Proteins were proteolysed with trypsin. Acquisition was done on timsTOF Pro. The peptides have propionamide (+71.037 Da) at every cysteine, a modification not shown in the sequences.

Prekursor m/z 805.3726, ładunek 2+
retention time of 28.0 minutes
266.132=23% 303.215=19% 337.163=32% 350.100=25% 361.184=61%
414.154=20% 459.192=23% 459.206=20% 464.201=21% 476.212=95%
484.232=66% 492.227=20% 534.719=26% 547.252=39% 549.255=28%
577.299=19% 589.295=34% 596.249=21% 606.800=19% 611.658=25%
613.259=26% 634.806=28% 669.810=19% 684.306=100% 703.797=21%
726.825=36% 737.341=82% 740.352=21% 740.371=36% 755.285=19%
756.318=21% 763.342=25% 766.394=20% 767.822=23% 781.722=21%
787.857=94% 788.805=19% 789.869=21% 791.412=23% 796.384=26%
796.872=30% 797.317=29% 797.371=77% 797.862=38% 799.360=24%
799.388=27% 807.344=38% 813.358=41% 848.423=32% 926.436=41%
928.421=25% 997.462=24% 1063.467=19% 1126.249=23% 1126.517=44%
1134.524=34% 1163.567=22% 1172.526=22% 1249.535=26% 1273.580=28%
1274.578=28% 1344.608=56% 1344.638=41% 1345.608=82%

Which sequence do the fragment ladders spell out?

Neutral precursor mass: 1608.731 Da, from m/z 805.3726 at charge 2+.

y-ion ladder, read starting at the C-terminus, from H2O plus a proton (19.018):
y? 361.184: +342.166 = a gap consistent with R + W
y? 476.212: +115.028 = perhaps D
y? 547.252: +71.040 = A
y? 997.462: +450.210 = an open gap
y? 1126.517: +129.055 = E
y? 1273.580: +147.063 = F
y? 1344.608: +71.028 = A
From the last y ion to the intact peptide (MH+): 265.13 = a gap consistent with H + Q

Series: b; read from: N-terminus; start: a proton (1.007):
b? 337.163: +336.156 = an open gap
b? 484.232: +147.069 = F
b? 684.306: +200.074 = a gap consistent with A + E
b? 813.358: +129.052 = E
b? 926.436: +113.078 = L/I
b? 1134.524: +208.088 = a gap consistent with A + H
b? 1249.535: +115.011 = perhaps D
From: last b ion; to: whole peptide (MH+ - H2O); difference: 342.19 = a gap consistent with R + W

From b 684.306, y 997.462 and the neutral mass: 71.02 = A
From b 926.436, y 547.252 and the neutral mass: 137.06 = H

Together the steps give (265.13 Da)AFEAELHA(115.011 Da)(342.166 Da), with each open stretch written as its mass. L = Leu or Ile.

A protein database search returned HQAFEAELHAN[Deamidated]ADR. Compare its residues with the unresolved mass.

HQ accounts for the 265.13 gap (calc. 265.117).
N[Deamidated] accounts for the 115.011 gap (calc. 115.027).
ADR accounts for the 342.166 gap (calc. 342.165).
Calculated mass 1608.728 Da; observed 1608.731 Da.

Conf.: 98%
Peak annotations: b_6 at 684.31, y_4 at 476.21, y_12 M+1 at 1345.61, b_4 at 484.23, y_3 at 361.18, y_12 at 1344.61, y_10 at 1126.52, b_8 at 926.44, b_7 at 813.36, y_5 at 547.25, b_10 at 1134.52, b_3 at 337.16, parent-NH3 2+ at 796.87, y_11 M+1 at 1274.58, y_11 at 1273.58, b_11 at 1249.54, y_9 at 997.46, y_4-NH3 at 459.19, b_5-NH3 at 596.25